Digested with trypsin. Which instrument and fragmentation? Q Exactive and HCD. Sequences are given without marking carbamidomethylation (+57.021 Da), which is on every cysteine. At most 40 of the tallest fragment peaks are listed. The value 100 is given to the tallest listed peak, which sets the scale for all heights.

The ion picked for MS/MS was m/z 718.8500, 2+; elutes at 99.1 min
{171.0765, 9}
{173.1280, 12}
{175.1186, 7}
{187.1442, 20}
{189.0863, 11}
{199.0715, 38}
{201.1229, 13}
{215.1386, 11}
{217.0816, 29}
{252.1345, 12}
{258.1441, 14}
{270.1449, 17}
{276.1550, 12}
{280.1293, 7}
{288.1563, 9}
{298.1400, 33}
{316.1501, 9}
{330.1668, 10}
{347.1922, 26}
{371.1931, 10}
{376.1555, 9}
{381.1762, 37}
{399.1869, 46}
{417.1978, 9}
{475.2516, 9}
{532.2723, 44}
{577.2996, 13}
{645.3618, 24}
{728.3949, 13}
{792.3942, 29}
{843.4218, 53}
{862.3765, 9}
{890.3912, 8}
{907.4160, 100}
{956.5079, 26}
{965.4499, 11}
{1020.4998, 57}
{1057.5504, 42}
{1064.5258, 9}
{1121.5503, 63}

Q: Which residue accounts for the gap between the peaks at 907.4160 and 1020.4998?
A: Difference 113.0838, in line with leucine or isoleucine (L/I) (residue mass 113.0841).

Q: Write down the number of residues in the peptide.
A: The peptide has 13 residues.

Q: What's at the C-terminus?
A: It is lysine (K).

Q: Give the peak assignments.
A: 276.1550 = y2 +EK, 347.1922 = y3 +A, 475.2516 = y4 +Q, 532.2723 = y5 +G, 645.3618 = y6 +L, 792.3942 = y7 +M(+15.99), 907.4160 = y8 +D, 1020.4998 = y9 +L, 1121.5503 = y10 +T, 217.0816 = b2 +ES, 316.1501 = b3 +V, 417.1978 = b4 +T, 258.1441 = y2-H2O, 330.1668 = y3-NH3, 728.3949 = y7-CH4SO, 843.4218 = y8-CH4SO, 890.3912 = y8-NH3, 956.5079 = y9-CH4SO, 1057.5504 = y10-CH4SO, 199.0715 = b2-H2O, 298.1400 = b3-H2O, 399.1869 = b4-H2O, 189.0863 = a2, 288.1563 = a3, 173.1280 = int(VT-CO), 187.1442 = int(TL-CO), 201.1229 = int(VT), 215.1386 = int(TL), 376.1555 = int(LDM(+15.99))

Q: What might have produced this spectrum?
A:
1) ESVTLDM(+15.99)LGQAEK (confident, 99%)

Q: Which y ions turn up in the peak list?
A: y2, y3, y4, y5, y6, y7, y8, y9 and y10.

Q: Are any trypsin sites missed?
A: No, none.

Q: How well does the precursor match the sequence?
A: -0.7 ppm, based on a calculated m/z of 718.8505.

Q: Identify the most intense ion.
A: m/z 907.4160 represents y8, namely the last 8 residues (DMLGQAEK), charge 1+.